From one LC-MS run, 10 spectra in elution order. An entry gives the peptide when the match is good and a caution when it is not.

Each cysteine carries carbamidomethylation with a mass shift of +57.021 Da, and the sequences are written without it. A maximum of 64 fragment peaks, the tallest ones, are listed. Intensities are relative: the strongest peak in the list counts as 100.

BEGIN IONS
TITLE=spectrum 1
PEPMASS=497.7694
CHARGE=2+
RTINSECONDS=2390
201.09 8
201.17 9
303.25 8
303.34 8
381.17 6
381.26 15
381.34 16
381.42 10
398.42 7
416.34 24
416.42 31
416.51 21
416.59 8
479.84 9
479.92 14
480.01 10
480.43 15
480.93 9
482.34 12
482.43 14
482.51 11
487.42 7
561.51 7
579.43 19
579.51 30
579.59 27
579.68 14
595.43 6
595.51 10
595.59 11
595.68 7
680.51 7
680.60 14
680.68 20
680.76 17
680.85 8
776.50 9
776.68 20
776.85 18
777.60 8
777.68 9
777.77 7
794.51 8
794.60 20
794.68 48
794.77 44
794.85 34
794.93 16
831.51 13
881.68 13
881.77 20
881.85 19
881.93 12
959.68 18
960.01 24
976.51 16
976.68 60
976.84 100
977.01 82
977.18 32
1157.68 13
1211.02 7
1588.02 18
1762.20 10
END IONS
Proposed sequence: ISNTYLQR
Match probability: 0.90
Matched intensity: 14%
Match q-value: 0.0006
Precursor neutral mass: 993.524 Da
Order taken from the database: T4-L6, Q7-R8
Marked peaks: b_2 at 201.17, y_2 at 303.25, b_4 or y_3 at 416.34, b_5 or y_4 at 579.43, y_5 at 680.68, y_6-H2O at 776.68, y_6 at 794.68, y_7 at 881.77

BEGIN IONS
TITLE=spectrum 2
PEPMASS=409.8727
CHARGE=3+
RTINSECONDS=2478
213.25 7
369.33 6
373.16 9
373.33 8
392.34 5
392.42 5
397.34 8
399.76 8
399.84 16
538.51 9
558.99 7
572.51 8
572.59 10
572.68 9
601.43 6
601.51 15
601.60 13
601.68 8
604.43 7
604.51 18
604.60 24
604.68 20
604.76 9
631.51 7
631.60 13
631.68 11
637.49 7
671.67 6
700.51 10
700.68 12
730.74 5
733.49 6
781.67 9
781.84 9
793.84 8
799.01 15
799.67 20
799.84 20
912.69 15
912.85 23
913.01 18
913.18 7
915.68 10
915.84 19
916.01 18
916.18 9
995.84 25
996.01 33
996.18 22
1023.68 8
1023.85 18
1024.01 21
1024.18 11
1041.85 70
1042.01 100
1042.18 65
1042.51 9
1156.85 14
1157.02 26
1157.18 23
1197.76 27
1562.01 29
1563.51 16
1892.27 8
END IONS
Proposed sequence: ADEVIVMHEGK
Match probability: 0.45
Precursor neutral mass: 1226.596 Da
Marked peaks: b_4-H2O at 397.34, y_5 at 601.51, y_6 at 700.68, y_8 at 912.85, y_9-H2O at 1023.85, y_9 at 1042.01, y_10 at 1157.02

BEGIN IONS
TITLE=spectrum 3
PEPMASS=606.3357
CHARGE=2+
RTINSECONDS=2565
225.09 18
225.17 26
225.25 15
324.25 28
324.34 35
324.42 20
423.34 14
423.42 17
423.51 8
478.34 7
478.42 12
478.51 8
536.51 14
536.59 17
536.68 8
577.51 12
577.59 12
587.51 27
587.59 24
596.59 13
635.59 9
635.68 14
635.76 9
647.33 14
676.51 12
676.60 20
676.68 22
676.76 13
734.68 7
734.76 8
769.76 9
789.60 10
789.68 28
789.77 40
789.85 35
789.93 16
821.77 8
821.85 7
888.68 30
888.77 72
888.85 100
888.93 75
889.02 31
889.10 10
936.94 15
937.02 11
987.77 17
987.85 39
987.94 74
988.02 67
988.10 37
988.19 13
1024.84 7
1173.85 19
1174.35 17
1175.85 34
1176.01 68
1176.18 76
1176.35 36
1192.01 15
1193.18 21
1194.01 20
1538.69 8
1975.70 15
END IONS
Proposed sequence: SHVVIVVSDEK
Match probability: 0.90
Matched intensity: 26%
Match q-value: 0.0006
Precursor neutral mass: 1210.657 Da
Order taken from the database: S1-H2, E10-K11
Marked peaks: b_2 at 225.17, b_3 at 324.34, b_4 at 423.42, y_4 at 478.42, b_5 at 536.59, y_5 at 577.51, b_6 at 635.68, y_6 at 676.68, b_7 at 734.76, y_7 at 789.77, b_8 at 821.77, y_8 at 888.85, b_9 at 936.94, y_9 at 987.94

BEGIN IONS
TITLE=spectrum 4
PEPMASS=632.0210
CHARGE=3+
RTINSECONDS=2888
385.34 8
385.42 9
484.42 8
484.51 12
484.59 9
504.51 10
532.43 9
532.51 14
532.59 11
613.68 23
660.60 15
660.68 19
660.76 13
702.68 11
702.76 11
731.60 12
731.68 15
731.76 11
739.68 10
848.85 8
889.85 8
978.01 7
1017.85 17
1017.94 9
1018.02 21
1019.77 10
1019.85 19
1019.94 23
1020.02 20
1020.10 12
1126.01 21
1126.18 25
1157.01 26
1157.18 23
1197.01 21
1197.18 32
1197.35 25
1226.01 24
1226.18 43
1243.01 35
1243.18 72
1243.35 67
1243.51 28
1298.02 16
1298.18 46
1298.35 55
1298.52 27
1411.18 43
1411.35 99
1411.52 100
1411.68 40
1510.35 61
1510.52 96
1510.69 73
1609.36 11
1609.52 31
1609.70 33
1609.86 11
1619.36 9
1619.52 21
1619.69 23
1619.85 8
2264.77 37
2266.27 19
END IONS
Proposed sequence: unknown
Precursor neutral mass: 1893.041 Da

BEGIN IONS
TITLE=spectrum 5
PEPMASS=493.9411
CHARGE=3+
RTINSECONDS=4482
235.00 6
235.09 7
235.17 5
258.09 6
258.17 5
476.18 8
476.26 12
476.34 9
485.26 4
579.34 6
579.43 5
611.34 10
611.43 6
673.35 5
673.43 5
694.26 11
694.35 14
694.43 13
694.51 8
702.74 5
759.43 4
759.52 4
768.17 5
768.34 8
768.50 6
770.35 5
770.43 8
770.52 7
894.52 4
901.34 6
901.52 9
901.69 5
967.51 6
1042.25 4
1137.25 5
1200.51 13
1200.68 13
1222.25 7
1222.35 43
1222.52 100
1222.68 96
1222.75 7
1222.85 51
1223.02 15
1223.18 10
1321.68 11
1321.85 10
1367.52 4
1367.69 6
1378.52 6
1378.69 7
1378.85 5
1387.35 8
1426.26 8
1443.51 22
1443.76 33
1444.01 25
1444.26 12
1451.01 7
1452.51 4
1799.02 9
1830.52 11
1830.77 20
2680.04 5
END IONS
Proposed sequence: KDQITSLDFITAK
Match probability: 0.60
Precursor neutral mass: 1478.801 Da
Marked peaks: b_4 at 485.26, y_5 at 579.34, b_6 at 673.35, y_6 at 694.35, b_7-H2O at 768.34, y_8 at 894.52, b_8 at 901.52

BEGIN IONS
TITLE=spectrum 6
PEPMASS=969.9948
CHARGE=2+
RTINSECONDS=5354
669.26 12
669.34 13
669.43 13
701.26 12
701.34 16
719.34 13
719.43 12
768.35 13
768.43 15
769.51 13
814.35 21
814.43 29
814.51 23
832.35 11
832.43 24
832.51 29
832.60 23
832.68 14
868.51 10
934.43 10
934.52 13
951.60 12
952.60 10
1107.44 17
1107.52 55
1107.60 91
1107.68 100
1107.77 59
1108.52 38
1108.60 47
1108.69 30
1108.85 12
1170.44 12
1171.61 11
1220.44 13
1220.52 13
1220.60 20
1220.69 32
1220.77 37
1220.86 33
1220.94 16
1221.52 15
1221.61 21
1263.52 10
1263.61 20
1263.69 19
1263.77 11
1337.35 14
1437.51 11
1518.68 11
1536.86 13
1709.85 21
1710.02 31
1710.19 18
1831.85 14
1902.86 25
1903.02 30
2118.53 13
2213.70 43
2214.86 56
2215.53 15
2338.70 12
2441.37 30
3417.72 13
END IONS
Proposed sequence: TQFGGDILPIEVSTYNGK
Match probability: 0.90
Matched intensity: 19%
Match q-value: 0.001
Precursor neutral mass: 1937.975 Da
Order taken from the database: T1-Q2, F3-I7, P9-E11, S13-K18
Marked peaks: y_6 at 669.34, b_7-H2O at 701.34, b_7 at 719.34, y_7 at 768.43, b_8-H2O at 814.43, b_8 at 832.51, y_10 at 1107.68, y_11 at 1220.77, y_16 at 1710.02

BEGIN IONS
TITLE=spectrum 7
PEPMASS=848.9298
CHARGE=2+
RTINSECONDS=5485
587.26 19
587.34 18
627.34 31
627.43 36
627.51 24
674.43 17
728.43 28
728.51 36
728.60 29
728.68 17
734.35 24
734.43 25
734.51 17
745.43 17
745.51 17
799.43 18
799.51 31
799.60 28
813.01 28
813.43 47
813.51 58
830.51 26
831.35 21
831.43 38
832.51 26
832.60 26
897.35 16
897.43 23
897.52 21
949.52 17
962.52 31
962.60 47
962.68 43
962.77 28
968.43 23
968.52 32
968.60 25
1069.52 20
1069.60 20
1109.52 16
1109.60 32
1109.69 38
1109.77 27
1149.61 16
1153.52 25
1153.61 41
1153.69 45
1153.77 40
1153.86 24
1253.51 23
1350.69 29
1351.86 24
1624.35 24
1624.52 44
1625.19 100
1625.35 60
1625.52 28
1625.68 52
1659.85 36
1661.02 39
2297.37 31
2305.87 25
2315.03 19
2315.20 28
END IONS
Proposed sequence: DPNM(ox)LFYATPEILR at M+1
Match probability: 0.40
Precursor neutral mass: 1695.845 Da (M+1 peak)
Marked peaks: b_5 at 587.26, y_5 at 627.43, y_6 at 728.51, b_6 at 734.43, y_7 at 799.51, b_7 at 897.43, y_8 at 962.60, b_8 at 968.52, b_9 at 1069.52, y_9 at 1109.69, b_10-NH3 at 1149.61

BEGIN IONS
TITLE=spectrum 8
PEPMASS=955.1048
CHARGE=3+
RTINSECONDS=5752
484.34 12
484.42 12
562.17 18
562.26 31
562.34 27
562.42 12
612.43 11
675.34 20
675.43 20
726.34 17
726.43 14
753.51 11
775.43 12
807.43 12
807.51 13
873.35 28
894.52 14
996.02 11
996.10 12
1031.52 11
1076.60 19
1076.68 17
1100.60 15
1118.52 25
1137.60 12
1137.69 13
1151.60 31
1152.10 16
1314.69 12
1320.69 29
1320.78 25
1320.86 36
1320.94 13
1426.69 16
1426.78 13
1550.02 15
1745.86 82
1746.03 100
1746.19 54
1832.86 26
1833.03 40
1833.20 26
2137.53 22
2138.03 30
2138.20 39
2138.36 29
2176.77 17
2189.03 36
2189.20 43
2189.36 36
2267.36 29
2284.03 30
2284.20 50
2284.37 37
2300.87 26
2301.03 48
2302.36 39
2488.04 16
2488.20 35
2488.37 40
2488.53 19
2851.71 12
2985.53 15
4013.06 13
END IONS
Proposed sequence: DHNPYVFGTSPVNDPFGMNVIGENKD
Match probability: 0.90
Matched intensity: 41%
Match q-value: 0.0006
Precursor neutral mass: 2862.293 Da
Order taken from the database: D1-V6, G8-T9, P11-V12, N13-D14, G17-V20, G22-E23, N24-D26
Marked peaks: y_5 at 562.26, y_11++ at 612.43, y_6 at 675.43, b_6 at 726.34, y_14++ at 775.43, b_7 or y_16++ at 873.35, b_16++ at 894.52, y_19++ at 996.10, b_9 at 1031.52, y_10 at 1076.60, b_10-H2O at 1100.60, b_10 at 1118.52, b_21++ at 1151.60, b_12 at 1314.69, y_12 at 1320.86, y_14 at 1550.02, y_16 at 1746.03, y_17 at 1833.03, y_20 at 2138.20, b_20 at 2189.20, b_21-H2O at 2284.20, b_21 at 2302.36, b_23 at 2488.37

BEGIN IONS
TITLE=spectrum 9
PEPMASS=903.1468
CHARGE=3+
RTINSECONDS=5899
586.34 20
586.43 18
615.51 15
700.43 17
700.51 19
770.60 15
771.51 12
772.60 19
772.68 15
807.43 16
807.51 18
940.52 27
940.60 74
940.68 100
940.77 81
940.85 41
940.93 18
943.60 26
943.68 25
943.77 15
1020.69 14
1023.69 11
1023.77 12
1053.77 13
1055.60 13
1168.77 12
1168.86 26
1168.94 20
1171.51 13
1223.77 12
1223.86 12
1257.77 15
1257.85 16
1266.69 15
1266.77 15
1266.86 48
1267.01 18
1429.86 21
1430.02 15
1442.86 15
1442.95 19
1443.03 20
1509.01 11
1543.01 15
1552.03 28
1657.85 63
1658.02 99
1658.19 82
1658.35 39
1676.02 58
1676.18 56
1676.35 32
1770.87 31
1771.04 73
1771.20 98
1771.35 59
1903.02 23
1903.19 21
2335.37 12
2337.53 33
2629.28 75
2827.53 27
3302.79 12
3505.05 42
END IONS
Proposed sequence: LGTTNSVVSVIEGGQPIILENPEGQR
Match probability: 0.80
Precursor neutral mass: 2706.419 Da
Marked peaks: y_5 at 586.34, y_6 at 700.51, b_16++ at 770.60, b_8 at 772.60, b_10-H2O or b_19++ at 940.52, y_9 at 1055.60, y_10 at 1168.77, b_13 at 1257.85, b_25++ at 1266.86, b_15 at 1442.95, y_22 at 2335.37

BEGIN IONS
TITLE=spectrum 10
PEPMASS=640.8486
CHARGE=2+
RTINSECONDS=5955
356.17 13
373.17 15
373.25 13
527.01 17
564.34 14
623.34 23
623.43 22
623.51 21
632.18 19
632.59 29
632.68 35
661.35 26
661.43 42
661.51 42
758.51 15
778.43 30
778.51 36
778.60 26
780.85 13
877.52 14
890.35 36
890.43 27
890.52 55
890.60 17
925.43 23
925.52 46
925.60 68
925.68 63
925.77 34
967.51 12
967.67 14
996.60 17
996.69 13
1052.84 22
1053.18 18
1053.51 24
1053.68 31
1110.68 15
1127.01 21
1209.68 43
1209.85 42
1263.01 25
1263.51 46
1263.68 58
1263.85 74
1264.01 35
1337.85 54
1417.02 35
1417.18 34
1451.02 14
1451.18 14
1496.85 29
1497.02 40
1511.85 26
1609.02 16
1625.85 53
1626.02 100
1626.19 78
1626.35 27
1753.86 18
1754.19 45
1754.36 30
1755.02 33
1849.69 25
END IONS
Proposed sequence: IGNAFEEFLLK
Match probability: 0.85
Matched intensity: 12%
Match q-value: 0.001
Precursor neutral mass: 1279.683 Da
Order taken from the database: I1-G2, E6-F8, L9-K11
Marked peaks: b_4 at 356.17, y_3 at 373.17, parent-H2O++ at 632.18, y_6 at 778.51, b_8-H2O at 890.52, y_7 at 925.60, y_8 at 996.60, y_9 at 1110.68

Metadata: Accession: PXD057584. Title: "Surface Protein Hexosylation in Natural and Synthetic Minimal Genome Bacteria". Species listed for the study: Mycoplasmoides genitalium G37 and Mycoplasma mycoides subsp. capri str. GM12. The study tests whether the surface protein hexosylation system, which uses hexoses cleaved from exogenous oligosaccharides, is conserved in minimal-genome mycoplasmas, including the synthetic minimal bacterium JCVI-Syn3A. Membrane-enriched proteins were digested and analysed by LC-MS/MS to find hexosylated peptides and sites. Proteins were digested with trypsin. Acquired on LTQ Orbitrap Velos Pro. MS2 resolution: low (0.5 m/z tolerance).